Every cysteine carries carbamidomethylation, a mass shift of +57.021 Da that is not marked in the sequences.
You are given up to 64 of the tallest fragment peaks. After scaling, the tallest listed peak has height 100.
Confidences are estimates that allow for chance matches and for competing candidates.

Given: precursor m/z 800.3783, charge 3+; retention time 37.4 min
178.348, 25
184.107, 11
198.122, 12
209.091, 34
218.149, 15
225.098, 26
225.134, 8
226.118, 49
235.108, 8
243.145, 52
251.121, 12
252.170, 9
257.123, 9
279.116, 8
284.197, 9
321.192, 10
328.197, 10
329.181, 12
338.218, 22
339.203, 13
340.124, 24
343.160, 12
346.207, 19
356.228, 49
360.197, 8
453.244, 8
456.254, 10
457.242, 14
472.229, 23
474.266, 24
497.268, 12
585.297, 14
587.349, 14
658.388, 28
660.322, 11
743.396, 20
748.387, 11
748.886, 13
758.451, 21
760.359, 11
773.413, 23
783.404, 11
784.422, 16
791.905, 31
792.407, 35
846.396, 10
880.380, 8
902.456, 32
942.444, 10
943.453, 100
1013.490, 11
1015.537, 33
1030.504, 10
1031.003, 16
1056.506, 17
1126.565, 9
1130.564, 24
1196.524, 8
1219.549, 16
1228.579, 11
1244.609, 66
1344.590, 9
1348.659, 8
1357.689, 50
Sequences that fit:
* SHDPPSTSAATSGFIPWYHANR [90%]
Modified residues: none
Formula: C107H151N31O33
Precursor mass error: +1.7 ppm
Explained intensity: 19%
Bonds covered: 8 of 21
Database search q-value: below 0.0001
Assignments: 225.10 (b2), 340.12 (b3), 360.20 (y3), 472.23 (y7++), 660.32 (y5), 846.40 (y6), 880.38 (b9), 943.45 (y7), 1030.50 (y19++), 1031.00 (y19++ iso1), 1196.52 (b13)

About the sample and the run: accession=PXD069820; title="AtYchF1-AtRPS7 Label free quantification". Taxon: Arabidopsis thaliana. The sample: material: whole seedlings; time: 11 days old. The proteins had been digested by trypsin. Peptides were fragmented with HCD and the spectra were recorded on Orbitrap Fusion Lumos.